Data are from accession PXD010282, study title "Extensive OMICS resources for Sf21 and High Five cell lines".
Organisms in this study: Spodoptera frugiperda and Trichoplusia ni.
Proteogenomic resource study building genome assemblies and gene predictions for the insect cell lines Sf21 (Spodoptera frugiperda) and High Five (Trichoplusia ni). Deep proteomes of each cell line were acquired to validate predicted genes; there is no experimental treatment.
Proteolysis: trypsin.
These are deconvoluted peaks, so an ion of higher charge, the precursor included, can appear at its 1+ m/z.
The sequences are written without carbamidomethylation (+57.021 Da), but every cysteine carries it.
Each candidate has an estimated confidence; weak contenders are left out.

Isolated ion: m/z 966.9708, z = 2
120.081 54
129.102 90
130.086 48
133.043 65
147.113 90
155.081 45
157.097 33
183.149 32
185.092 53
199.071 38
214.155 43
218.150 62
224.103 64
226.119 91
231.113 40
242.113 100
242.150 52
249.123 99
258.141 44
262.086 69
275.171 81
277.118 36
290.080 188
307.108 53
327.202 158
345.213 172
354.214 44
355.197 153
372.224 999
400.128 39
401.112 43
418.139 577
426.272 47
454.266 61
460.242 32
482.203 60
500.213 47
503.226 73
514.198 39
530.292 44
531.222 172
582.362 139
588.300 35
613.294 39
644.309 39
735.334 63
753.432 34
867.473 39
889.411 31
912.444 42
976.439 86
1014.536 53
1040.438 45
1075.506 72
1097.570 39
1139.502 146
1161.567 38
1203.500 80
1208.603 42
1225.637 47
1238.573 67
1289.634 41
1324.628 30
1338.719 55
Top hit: CEQIIQM(ox)FNGNPIPGAK [99%]
Chemical formula: C83H133N23O26S2; Theoretical neutral mass: 1931.9234 Da; Error: +1.9 ppm; Residues the ladder does not order: C1-E2, G10-N11, P12-I13
Assigned peaks:
120.081 54 imm. F
129.102 90 y(1)-H2O
130.086 48 y(1)-NH3
133.043 65 a(1)
147.113 90 y(1)
155.081 45 internal-PG
157.097 33 ?
183.149 32 ?
185.092 53 ?
199.071 38 ?
214.155 43 internal-QI-CO
218.150 62 y(2)
224.103 64 ?
226.119 91 internal-PGA
231.113 40 ?
242.113 100 ?
242.150 52 internal-QI
249.123 99 ?
258.141 44 y(3)-NH3
262.086 69 a(2)
275.171 81 y(3)
277.118 36 ?
290.080 188 b(2)
307.108 53 ?
327.202 158 ?
345.213 172 ?
354.214 44 y(4)-H2O
355.197 153 y(4)-NH3
372.224 999 y(4)
400.128 39 b(3)-H2O
401.112 43 b(3)-NH3
418.139 577 b(3)
426.272 47 ?
454.266 61 ?
460.242 32 ?
482.203 60 ?
500.213 47 ?
503.226 73 a(4)
514.198 39 b(4)-NH3
530.292 44 ?
531.222 172 b(4)
582.362 139 y(6)
588.300 35 ?
613.294 39 ?
644.309 39 b(5)
735.334 63 ?
753.432 34 y(8)
867.473 39 y(9)
889.411 31 ?
912.444 42 ?
976.439 86 ?
1014.536 53 y(10)
1040.438 45 ?
1075.506 72 ?
1097.570 39 y(11)-CH4SO
1139.502 146 ?
1161.567 38 y(11)
1203.500 80 ?
1208.603 42 ?
1225.637 47 y(12)-CH4SO
1238.573 67 ?
1289.634 41 y(12)
1324.628 30 ?
1338.719 55 y(13)-CH4SO